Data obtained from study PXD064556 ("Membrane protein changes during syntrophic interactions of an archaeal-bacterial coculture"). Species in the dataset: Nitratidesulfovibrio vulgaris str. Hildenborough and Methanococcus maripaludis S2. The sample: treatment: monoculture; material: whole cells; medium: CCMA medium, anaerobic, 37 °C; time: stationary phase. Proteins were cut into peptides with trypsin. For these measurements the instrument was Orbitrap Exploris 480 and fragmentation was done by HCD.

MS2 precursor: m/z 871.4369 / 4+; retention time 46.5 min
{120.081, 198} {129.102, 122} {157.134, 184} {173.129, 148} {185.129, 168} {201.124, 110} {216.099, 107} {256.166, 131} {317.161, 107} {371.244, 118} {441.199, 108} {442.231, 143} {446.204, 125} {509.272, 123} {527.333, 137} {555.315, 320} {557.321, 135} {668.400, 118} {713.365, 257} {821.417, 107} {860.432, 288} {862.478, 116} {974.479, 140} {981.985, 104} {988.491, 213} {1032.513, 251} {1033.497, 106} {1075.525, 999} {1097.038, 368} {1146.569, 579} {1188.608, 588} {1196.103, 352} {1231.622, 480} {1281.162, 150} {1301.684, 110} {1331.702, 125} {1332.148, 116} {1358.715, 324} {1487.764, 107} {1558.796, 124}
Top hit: AGSFTVEETVAVVETAEGEKEIMMMQKWPVR [0.90]
Mods: none
Calculated mass: 3481.6931 Da
Cleavages seen: 10 of 30
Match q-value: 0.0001
From protein: A-type ATP synthase subunit A (atpA, Q6LYE7)
Protein positions: 164-194
Protein's organism: Methanococcus maripaludis
Neutral mass: 3481.718 Da
Labelled peaks: 371.244 = y3 +PVR | 557.321 = y4 +W | 981.985 = y16(2+) | 1032.513 = y17(2+) +T | 1097.038 = y18(2+) +E | 1146.569 = y19(2+) +V | 1196.103 = y20(2+) +V | 1231.622 = y21(2+) +A | 821.417 = y21(3+) | 1281.162 = y22(2+) +V | 216.099 = b3 +AGS | 446.204 = b5-H2O | 120.081 = immonium F
Looks chimeric with: AIAEGLLSQFGFTNFK (2+), giving 185.129 = b2 | 256.166 = b3 | 442.231 = b5 | 509.272 = y4 | 555.315 = b6 | 668.400 = b7 | 713.365 = y6 | 860.432 = y7 | 988.491 = y8 | 1075.525 = y9 | 1188.608 = y10 | 1358.715 = y12 | 1487.764 = y13 | 1558.796 = y14